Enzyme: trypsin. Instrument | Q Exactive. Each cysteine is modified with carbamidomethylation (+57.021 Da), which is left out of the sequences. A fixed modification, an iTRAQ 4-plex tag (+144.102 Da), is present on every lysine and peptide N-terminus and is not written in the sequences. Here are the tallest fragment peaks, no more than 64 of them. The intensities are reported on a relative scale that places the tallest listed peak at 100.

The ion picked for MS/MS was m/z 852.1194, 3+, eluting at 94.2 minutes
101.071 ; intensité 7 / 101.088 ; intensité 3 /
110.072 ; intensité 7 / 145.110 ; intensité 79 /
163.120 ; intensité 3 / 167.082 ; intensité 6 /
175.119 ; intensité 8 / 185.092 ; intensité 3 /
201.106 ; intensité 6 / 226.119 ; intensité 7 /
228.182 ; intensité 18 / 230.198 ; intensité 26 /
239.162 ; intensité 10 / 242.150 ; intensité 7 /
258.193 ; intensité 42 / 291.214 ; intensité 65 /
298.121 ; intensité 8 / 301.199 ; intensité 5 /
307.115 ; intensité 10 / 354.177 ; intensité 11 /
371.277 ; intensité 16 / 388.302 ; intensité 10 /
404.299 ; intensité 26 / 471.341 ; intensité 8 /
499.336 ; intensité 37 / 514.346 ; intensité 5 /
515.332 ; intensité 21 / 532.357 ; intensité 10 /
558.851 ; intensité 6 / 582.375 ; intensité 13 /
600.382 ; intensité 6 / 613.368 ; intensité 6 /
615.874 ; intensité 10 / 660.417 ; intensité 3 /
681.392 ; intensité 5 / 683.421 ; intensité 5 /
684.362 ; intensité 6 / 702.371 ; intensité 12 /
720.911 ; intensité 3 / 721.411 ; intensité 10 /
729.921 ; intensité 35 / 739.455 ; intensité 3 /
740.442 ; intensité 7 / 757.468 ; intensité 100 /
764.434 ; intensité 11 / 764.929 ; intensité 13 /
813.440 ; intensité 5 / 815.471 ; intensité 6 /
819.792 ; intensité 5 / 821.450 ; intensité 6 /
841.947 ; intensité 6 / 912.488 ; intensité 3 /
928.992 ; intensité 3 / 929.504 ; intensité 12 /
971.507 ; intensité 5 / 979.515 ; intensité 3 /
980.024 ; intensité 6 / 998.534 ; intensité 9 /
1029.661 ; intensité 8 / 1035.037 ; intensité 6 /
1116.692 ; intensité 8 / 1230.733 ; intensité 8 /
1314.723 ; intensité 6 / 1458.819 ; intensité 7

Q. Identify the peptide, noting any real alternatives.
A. LLQTTNNS[Phospho]PMNSKPQQIK [very high]

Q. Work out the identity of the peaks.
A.
291.214	y1
404.299	y2
532.357	y3
660.417	y4
757.468	y5
1029.661	y6
515.332	y6(2+)
1116.692	y7
558.851	y7(2+)
1230.733	y8
615.874	y8(2+)
681.392	y9(2+)
1458.819	y10
729.921	y10(2+)
258.193	b1
371.277	b2
499.336	b3
600.382	b4
815.471	b6
929.504	b7
514.346	y3-H2O
740.442	y5-NH3
720.911	y10-H2O(2+)
721.411	y10-NH3(2+)
764.434	y11-H3PO4(2+)
821.450	y12-H3PO4(2+)
928.992	y14-H3PO4(2+)
979.515	y15-H3PO4(2+)
582.375	b4-H2O
683.421	b5-H2O
912.488	b7-NH3
998.534	b8-H3PO4
230.198	a1
471.341	a3
226.119	internal-PQ
242.150	internal-LQ
354.177	internal-PQQ
702.371	internal-PMNSK
101.071	imm Q
145.110	tag ion
980.024	y15-H3PO4(2+) isotope